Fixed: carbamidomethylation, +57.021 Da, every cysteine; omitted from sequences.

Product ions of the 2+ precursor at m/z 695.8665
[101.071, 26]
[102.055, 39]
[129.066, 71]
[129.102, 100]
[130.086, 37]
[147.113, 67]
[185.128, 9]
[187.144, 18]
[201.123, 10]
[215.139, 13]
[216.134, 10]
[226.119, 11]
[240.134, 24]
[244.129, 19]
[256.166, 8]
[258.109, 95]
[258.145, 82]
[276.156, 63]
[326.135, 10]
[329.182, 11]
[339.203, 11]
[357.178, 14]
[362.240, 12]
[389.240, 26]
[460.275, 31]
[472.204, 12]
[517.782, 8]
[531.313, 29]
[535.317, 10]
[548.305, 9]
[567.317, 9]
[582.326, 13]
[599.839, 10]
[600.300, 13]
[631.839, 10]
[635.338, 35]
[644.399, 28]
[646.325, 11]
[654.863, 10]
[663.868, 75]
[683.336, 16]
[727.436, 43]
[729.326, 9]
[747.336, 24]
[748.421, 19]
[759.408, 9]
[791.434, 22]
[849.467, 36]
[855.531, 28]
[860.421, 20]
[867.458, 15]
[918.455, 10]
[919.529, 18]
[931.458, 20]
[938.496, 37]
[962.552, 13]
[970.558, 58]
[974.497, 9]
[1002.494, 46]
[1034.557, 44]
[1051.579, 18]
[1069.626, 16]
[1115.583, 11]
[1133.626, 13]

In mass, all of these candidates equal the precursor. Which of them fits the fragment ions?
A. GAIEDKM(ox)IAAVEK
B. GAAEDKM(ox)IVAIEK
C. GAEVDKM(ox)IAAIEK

C - GAEVDKM(ox)IAAIEK. Matching b and y ions: 5 for A, 9 for B and 23 for C.

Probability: 99%
Fragment annotation:
y1-H2O 129.102
b3 258.109
y2-H2O 258.145
prec-CH4SO++ 663.868
b2 129.066
y1 147.113
y2 276.156
y9-CH4SO 970.558
b10 1002.494
y9 1034.557
y7-CH4SO 727.436
E immonium 102.055
y1-NH3 130.086
b10-CH4SO 938.496
y4 460.275
y5 531.313
y8-CH4SO 855.531
y6 644.399
a2 101.071
y3 389.240
b7 747.336
y7 791.434
b8 860.421
b9 931.458
internal-DK 244.129
y8 919.529
b11-CH4SO 1051.579
y10-CH4SO 1069.626
b7-CH4SO 683.336
b9-CH4SO 867.458
b4 357.178
b6 600.300
y10 1133.626
b5 472.204
b11 1115.583
a4 329.182
y11-CH4SO++ 599.839
y11++ 631.839
internal-DK-CO 216.134
y10-CH4SO++ 535.317
b7-H2O 729.326
a10 974.497
internal-IA 185.128
y10++ 567.317
internal-IAA 256.166
y9++ 517.782